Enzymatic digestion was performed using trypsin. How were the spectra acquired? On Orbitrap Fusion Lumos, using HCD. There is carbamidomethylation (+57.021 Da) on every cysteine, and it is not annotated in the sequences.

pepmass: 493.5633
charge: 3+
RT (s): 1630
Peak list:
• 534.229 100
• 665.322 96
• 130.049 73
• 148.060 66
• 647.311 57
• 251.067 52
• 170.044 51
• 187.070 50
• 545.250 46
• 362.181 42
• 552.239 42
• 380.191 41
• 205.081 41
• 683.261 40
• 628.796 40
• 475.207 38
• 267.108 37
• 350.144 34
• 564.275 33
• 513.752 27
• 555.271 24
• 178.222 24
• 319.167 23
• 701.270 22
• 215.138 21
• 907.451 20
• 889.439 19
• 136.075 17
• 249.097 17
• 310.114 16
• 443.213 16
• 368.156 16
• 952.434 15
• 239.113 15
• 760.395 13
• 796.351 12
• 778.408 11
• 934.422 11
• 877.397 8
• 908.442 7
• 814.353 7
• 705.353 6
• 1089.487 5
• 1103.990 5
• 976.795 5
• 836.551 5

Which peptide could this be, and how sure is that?
* EIHGDLLEHTEGE	90%
* EHIGDLLEHTEGE	10%
The peaks leave doubt about the order of one residue pair.

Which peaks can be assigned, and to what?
[(534.229, "b5-18"), (665.322, "b6"), (130.049, "y1-18"), (148.060, "y1"), (647.311, "b6-18"), (187.070, "y2-18"), (362.181, "b3-18"), (552.239, "b5"), (380.191, "b3"), (205.081, "y2"), (683.261, "y6-18"), (628.796, "b11-18^2"), (267.108, "internal-EH"), (350.144, "internal-EHT-18"), (564.275, "b10-18^2"), (513.752, "b9-18^2"), (701.270, "y6"), (215.138, "a2"), (907.451, "b8"), (889.439, "b8-18"), (249.097, "internal-EH-18"), (310.114, "internal-HGD"), (368.156, "internal-EHT"), (239.113, "internal-HT"), (760.395, "b7-18"), (796.351, "y7-18"), (778.408, "b7"), (814.353, "y7")]

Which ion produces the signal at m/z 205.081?
m/z 205.081 is due to y2, that is, the last 2 residues (GE), charge 1+.

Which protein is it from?
DNA-directed RNA polymerase subunit omega (rpoZ, A0QWT1), residues 95 to 107.

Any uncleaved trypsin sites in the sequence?
Zero.